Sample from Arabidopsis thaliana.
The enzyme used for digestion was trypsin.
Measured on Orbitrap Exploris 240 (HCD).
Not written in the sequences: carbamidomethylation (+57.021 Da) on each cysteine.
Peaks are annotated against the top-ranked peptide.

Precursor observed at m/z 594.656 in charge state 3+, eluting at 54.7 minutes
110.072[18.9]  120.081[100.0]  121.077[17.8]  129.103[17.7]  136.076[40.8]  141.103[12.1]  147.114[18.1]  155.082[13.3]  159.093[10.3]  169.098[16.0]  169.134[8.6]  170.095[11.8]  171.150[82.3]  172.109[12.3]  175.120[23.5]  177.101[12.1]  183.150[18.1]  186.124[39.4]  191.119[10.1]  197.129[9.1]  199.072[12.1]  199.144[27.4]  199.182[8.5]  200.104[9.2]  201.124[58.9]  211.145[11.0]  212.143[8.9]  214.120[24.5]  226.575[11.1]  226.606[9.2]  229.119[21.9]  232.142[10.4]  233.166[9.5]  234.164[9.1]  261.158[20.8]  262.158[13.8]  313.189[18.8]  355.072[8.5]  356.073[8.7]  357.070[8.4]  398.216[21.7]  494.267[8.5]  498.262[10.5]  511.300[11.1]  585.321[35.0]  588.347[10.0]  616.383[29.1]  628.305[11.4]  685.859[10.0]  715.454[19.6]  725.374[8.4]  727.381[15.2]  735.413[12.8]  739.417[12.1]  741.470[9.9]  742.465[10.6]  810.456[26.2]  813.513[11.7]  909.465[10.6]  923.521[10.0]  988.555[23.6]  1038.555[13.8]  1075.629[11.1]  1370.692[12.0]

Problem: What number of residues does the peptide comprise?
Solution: Its length is 16 residues.

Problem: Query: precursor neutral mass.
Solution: The calculation (m/z − 1.00728) × 3 returns 1780.946 Da.

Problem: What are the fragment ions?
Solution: 120.081 [imm. F], 171.150 [a2+], 199.144 [b2+], 810.456 [y7+], 398.216 [y3+], 261.158 [y2+], 110.072 [imm. H], 313.189 [b3+], 147.114 [y1+], 129.103 [y1-H2O+], 727.381 [b7-NH3+], 1038.555 [y9+], 739.417 [y6+], 1370.692 [y12+], 511.300 [y4+], 923.521 [y8+], 685.859 [y12++], 494.267 [y4-NH3+]

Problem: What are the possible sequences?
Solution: VVNVGFQDIAEVIHNK
Match probability: 99%

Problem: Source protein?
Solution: (thale cress) hypothetical protein (AT9943_LOCUS10837, A0A7G2ELC8), residues 306 to 321; number of other genes with the same peptide: 1.

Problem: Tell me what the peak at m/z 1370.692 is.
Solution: The peak at m/z 1370.692 is y12+: the last 12 residues (GFQDIAEVIHNK), charge 1+.

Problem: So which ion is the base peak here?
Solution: m/z 120.081 corresponds to imm. F, i.e. the immonium ion of phenylalanine.